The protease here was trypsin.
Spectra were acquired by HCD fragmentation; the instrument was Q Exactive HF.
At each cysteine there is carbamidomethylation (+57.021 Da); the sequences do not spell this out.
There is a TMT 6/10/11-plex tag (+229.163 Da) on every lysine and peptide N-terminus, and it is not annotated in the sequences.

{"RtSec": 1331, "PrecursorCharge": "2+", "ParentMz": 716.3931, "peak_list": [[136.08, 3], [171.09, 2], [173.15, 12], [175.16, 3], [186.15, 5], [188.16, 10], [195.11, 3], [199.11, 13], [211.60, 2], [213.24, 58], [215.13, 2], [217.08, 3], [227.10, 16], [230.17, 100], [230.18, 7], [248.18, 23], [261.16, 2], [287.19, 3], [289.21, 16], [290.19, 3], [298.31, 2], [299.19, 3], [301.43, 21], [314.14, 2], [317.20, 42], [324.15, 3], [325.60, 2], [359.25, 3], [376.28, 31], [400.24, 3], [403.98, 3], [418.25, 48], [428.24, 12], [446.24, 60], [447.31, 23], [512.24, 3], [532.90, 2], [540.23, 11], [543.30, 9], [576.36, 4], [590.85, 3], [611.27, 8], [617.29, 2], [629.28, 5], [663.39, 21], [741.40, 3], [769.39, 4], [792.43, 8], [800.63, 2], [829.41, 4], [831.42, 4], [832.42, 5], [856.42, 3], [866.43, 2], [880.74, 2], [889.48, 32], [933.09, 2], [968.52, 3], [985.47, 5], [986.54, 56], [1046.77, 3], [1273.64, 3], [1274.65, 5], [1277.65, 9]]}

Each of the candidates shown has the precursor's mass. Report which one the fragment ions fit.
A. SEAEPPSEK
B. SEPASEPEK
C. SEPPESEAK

Answer: C

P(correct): 99%
Identified fragments:
376.28: y1
447.31: y2
576.36: y3
663.39: y4
792.43: y5
889.48: y6
986.54: y7
317.20: b1
446.24: b2
543.30: b3
769.39: b5
856.42: b6
985.47: b7
359.25: y1-NH3
968.52: y7-H2O
428.24: b2-H2O
289.21: a1
418.25: a2
741.40: a5
195.11: int PP
199.11: int EP-CO
217.08: int ES
227.10: int EP
314.14: int PES
324.15: int EPP
540.23: int PPESE
611.27: int PPESEA
230.17: intact tag